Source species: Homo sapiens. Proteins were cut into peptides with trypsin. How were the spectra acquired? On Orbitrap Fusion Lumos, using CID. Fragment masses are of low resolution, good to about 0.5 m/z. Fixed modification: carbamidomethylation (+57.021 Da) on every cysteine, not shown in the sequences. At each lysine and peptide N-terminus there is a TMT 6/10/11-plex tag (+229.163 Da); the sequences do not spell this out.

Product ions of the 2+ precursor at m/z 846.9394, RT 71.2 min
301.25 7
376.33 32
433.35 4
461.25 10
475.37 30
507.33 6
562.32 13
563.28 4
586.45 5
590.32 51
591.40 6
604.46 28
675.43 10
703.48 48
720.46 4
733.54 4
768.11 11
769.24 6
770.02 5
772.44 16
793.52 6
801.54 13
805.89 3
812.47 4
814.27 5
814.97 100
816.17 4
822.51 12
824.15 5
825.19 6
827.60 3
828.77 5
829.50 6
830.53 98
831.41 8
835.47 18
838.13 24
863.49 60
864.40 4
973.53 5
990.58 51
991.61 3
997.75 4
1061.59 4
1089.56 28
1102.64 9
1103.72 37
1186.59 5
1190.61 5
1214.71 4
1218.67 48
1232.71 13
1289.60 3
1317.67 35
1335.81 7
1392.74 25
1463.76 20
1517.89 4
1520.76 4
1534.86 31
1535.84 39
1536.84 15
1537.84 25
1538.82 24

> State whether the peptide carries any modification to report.
The answer is no.

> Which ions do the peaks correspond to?
830.53: y5
863.49: b5
590.32: b3
990.58: y6
703.48: b4
1218.67: b8
1103.72: y7
1317.67: b9
376.33: y1
475.37: y2
1089.56: b7
604.46: y3
1392.74: y9
838.13: p-H2O++
835.47: a5
1232.71: y8
562.32: a3
461.25: b2
675.43: a4
831.41: y5 isotope
301.25: b1
591.40: b3 isotope
586.45: y3-H2O
973.53: y6-NH3
1190.61: a8
1214.71: y8-H2O
433.35: a2
733.54: y4
812.47: y5-H2O
864.40: b5 isotope
1061.59: a7
991.61: y6 isotope
1289.60: a9

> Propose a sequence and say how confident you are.
ACELCPEEVK
ID confidence: 0.99

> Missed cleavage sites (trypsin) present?
None were missed.